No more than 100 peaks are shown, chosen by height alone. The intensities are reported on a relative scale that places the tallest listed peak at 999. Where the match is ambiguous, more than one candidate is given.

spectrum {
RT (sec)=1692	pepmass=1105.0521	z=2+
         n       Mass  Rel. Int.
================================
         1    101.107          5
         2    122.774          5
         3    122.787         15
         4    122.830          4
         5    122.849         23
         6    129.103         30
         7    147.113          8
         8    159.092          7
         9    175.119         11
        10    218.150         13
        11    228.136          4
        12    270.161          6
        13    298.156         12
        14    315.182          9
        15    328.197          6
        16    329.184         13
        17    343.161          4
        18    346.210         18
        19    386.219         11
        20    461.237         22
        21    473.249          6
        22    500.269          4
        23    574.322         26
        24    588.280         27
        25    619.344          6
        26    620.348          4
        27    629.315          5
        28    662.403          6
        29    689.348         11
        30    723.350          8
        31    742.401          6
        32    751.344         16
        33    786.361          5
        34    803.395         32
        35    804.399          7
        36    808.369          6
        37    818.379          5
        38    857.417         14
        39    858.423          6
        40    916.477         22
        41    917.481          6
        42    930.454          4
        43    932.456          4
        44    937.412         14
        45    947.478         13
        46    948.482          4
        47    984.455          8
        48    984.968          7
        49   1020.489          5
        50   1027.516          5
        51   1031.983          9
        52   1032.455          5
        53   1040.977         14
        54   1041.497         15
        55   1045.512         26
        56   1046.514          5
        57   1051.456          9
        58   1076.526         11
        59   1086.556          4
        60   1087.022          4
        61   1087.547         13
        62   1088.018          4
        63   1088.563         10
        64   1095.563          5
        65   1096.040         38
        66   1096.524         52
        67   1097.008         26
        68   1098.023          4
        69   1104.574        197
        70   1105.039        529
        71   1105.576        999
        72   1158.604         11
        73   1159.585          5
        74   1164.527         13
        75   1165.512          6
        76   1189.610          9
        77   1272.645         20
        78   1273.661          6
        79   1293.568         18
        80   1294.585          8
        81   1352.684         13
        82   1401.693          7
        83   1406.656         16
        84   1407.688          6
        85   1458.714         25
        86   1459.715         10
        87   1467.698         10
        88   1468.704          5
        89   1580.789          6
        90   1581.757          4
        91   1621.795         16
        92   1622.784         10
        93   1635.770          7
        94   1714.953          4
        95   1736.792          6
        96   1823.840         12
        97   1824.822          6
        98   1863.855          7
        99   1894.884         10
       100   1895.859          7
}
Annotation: 1096.524: precursor-NH3++; 1096.040: precursor-H2O++; 1406.656: b12; 857.417: b7; 1352.684: y11; 947.478: y8; 175.119: y1; 1076.526: y9; 1467.698: y12; 1189.610: y10; 1031.983: y17-H2O++; 984.455: y16++; 742.401: b6; 1580.789: y13; 858.423: b7 isotope; 1020.489: b8; 1468.704: y12 isotope; 101.107: a1; 629.315: b5; 930.454: y8-NH3; 948.482: y8 isotope; 500.269: b4
Leading candidate: KLEEELDYLEGSKEELER, probability 0.99
Mods: none
Calculated monoisotopic mass: 2208.0798 Da
Bond coverage: 10 of 17
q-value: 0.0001
Protein match: Chromosome partition protein Smc (smc1, Q6LXF4)
Protein's organism: Methanococcus maripaludis
Neutral mass: 2208.090 Da
Stretches of unproven order: K1-L2, G11-S12, K13-E17

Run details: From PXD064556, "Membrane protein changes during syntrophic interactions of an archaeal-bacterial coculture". Species in the dataset: Nitratidesulfovibrio vulgaris str. Hildenborough and Methanococcus maripaludis S2. Recorded for this sample: treatment: monoculture; material: whole cells; medium: CCMA medium, anaerobic, 37 °C; time: stationary phase. Proteins were digested with trypsin. Instrument and fragmentation method: Orbitrap Exploris 480, HCD.